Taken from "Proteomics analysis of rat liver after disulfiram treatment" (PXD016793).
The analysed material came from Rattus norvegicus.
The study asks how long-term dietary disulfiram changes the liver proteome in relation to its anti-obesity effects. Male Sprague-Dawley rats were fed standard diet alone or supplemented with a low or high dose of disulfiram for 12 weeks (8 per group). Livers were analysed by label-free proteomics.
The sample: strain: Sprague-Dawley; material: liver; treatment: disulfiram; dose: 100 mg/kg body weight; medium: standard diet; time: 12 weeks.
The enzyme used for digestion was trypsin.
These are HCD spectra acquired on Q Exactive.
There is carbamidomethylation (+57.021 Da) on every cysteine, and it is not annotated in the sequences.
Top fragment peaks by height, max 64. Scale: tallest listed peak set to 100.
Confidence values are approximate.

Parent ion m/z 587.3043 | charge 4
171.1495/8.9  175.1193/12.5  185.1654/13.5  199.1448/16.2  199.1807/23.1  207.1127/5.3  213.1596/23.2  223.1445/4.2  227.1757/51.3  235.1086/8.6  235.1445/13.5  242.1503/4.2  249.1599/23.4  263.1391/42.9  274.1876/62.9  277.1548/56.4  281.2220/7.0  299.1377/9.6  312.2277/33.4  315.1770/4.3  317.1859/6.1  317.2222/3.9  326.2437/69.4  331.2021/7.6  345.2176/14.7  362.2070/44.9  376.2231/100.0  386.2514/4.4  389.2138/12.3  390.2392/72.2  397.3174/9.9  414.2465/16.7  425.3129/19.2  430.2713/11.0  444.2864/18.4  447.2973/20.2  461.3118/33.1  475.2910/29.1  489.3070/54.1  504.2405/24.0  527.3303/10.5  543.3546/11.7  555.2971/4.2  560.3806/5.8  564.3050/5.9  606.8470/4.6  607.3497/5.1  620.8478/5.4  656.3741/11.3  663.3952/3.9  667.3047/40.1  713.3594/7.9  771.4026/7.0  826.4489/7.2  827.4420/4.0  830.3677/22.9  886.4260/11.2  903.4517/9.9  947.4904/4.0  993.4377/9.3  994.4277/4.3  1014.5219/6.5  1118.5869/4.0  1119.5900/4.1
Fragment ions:
- y1, 175.1193
- y2, 274.1876
- b3, 315.1770
- a4, 386.2514
- y3, 389.2138
- internal LLY, 390.2392
- b4, 414.2465
- y4, 504.2405
- b5, 527.3303
- b10-H2O^2, 555.2971
- b10^2, 564.3050
- b11^2, 620.8478
- b6, 656.3741
- y5, 667.3047
- b7, 771.4026
- y6, 830.3677
- b8, 886.4260
- y7, 993.4377
- b9, 1014.5219
Possible peptides:
1) RSAVLEDDKLLLYYYDDVR - 0.99
Modified residues: none; Elemental formula: C106H164N26O34; Error: -1.0 ppm; Intensity explained: 28%; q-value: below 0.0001; Protein match: Long-chain-fatty-acid--CoA ligase 1 (Acsl1, P18163); Taxon: Rattus norvegicus; Precursor neutral mass: 2345.188 Da; Order taken from the database: R1-A3